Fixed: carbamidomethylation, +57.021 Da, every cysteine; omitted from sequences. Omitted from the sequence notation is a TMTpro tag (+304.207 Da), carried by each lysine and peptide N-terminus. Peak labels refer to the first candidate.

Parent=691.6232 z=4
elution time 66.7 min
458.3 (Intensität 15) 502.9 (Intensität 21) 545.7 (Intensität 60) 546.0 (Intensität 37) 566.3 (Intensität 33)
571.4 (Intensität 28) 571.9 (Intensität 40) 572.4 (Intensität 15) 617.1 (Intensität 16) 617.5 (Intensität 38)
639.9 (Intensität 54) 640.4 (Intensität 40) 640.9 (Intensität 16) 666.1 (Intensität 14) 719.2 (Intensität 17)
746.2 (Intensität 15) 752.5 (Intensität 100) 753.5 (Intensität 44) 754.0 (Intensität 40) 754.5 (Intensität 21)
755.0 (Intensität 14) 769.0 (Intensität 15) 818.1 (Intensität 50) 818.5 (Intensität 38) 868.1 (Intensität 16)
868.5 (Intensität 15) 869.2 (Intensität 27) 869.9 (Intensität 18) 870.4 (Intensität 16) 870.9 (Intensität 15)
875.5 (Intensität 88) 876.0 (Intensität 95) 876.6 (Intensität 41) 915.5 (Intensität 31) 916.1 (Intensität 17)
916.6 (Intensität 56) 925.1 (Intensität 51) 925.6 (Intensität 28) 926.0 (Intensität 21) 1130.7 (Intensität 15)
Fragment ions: 571.4 (y7++), 639.9 (y8++ +H), 754.0 (y10++ +EV), 818.1 (y12++ +GA), 545.7 (y12+++), 875.5 (y13++ +N[Deamidated]), 925.1 (y14++ +V), 617.1 (y14+++), 566.3 (b2 +FN), 752.5 (b3 +W), 915.5 (b4 +Y), 916.1 (b13++ or y14-H2O++), 753.5 (b3 isotope)
Best match: FNWYVN[Deamidated]GAEVHHAQTKPR, probability 0.90
Modifications: deamidation on N6
Molecular formula: C114[13C]14H189N31[15N]4O33
Monoisotopic mass: 2762.4538 Da
Mass error: +3.6 ppm
Explained intensity: 46%
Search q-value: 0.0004
Observed mass: 2762.464 Da
Order not shown by the fragments: F1-N2, G7-A8, E9-V10, H12-R18

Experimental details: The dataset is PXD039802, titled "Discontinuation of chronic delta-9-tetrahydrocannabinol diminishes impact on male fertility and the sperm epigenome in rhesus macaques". The sample derives from Macaca mulatta. Experimental condition: run type: fraction series; material: seminal fluid; mixed conditions: pre-THC, moderate THC, heavy THC and post-discontinuation samples plus pooled reference. enzyme=trypsin. Acquisition was done on Orbitrap Fusion. Fragments were measured at unit resolution, so match them within 0.5 m/z.